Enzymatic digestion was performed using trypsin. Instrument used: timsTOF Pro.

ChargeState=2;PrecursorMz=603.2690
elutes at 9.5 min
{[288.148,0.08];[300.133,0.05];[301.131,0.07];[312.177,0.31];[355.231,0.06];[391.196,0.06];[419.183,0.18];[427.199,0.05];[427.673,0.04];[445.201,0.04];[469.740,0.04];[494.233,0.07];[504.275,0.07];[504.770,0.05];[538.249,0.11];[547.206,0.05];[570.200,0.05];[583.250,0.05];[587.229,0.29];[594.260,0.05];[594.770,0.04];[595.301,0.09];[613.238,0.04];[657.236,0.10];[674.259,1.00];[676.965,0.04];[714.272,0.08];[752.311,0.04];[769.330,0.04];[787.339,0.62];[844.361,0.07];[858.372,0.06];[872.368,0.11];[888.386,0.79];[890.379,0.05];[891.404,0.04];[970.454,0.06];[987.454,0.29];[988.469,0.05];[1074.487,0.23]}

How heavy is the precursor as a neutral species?
1204.523 Da, i.e. (m/z − 1.00728) × 2.

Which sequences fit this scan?
MSVTLSC(+57.02)DHR - high, 99%

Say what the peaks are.
300.133 (b3-H2O), 312.177 (y2), 427.199 (y3), 494.233 (y8^2), 570.200 (y4-NH3), 587.229 (y4), 594.260 (precursor-H2O^2), 657.236 (y5-NH3), 674.259 (y5), 769.330 (y6-H2O), 787.339 (y6), 888.386 (y7), 987.454 (y8), 1074.487 (y9)

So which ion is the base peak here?
The ion y5 gives the peak at m/z 674.259; it corresponds to the last 5 residues (SCDHR), charge 1+.

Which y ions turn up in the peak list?
y2, y3, y4, y5, y6, y7, y8 and y9.

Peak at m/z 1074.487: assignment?
m/z 1074.487 is labelled y9, which refers to the last 9 residues (SVTLSCDHR), charge 1+.

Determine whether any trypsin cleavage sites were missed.
None.